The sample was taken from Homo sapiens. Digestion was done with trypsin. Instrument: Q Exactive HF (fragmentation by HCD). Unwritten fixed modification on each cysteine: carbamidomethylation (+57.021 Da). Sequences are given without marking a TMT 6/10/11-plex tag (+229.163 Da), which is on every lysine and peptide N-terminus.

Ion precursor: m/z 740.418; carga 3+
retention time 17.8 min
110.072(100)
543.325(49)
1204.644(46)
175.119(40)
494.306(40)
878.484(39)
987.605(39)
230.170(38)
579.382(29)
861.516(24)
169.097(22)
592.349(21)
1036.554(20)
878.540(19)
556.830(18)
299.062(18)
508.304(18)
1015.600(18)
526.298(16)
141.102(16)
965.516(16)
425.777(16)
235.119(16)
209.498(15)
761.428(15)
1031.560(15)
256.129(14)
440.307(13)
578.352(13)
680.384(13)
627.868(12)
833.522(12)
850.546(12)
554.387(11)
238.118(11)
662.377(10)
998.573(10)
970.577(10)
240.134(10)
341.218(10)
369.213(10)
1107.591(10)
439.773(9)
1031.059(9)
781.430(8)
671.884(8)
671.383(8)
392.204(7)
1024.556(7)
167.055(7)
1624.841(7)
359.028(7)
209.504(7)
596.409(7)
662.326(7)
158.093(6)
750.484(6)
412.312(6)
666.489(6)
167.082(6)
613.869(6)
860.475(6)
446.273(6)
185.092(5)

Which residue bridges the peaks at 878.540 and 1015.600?
The difference is 137.060, which corresponds to histidine (H), residue mass 137.059.

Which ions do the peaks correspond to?
y1 = 175.119, y4 = 446.273, y5 = 543.325, y6 = 680.384, y7 = 781.430, y8 = 878.484, y9 = 965.516, y10 = 1036.554, y11 = 1107.591, y12 = 1204.644, b2 = 440.307, b3 = 596.409, b5 = 750.484, b6 = 878.540, b6++ = 439.773, b7 = 1015.600, b7++ = 508.304, b8++ = 556.830, b9++ = 592.349, b10++ = 627.868, b11++ = 671.383, y1-NH3 = 158.093, y5-NH3 = 526.298, y6-H2O = 662.377, y8-H2O = 860.475, b3-NH3 = 579.382, b6-NH3 = 861.516, b7-NH3 = 998.573, b13-H2O++ = 761.428, a2 = 412.312, a6 = 850.546, a7 = 987.605, int. PA-CO = 141.102, int. SP-H2O = 167.082, int. PA = 169.097, int. SP = 185.092, int. HP = 235.119, int. ASP-H2O = 238.118, int. PAA = 240.134, int. ASP = 256.129, int. PSAI = 369.213, imm. H = 110.072, cleaved tag = 230.170, b11++ isotope = 671.884

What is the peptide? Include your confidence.
PIRPGQHPAASPTHPSAIR (confident)

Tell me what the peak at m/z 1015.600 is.
At m/z 1015.600 the ion is b7, which denotes the first 7 residues (PIRPGQH), charge 1+.

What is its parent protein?
Kinesin-1 heavy chain (KIF5B, P33176), residues 923 to 941.

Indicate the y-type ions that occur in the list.
y1, y4, y5, y6, y7, y8, y9, y10, y11 and y12.

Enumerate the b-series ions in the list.
b2, b3, b5, b6, b7, b8, b9, b10 and b11.